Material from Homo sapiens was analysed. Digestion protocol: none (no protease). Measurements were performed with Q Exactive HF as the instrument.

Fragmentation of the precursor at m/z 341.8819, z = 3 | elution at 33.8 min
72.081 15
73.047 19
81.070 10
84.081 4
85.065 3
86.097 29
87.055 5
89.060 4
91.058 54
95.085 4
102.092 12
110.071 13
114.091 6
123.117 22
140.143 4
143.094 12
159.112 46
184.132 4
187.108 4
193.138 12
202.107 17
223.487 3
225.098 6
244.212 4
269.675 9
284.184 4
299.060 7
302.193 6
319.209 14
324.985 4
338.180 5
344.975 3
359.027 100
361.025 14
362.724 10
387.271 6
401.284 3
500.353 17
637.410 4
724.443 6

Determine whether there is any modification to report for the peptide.
No, none.

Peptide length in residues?
Residues: 9.

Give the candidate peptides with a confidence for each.
SVISHLLRV, probability 0.99

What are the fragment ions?
387.271 → y3
500.353 → y4
637.410 → y5
319.209 → y5(2+)
724.443 → y6
362.724 → y6(2+)
187.108 → b2
159.112 → a2
338.180 → int. ISH
72.081 → imm(V)
86.097 → imm(L/I)
110.071 → imm(H)

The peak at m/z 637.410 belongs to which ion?
At m/z 637.410 the ion is y5, which denotes the last 5 residues (HLLRV), charge 1+.

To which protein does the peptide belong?
Sorting nexin-4 (SNX4, O95219), residues 232 to 240.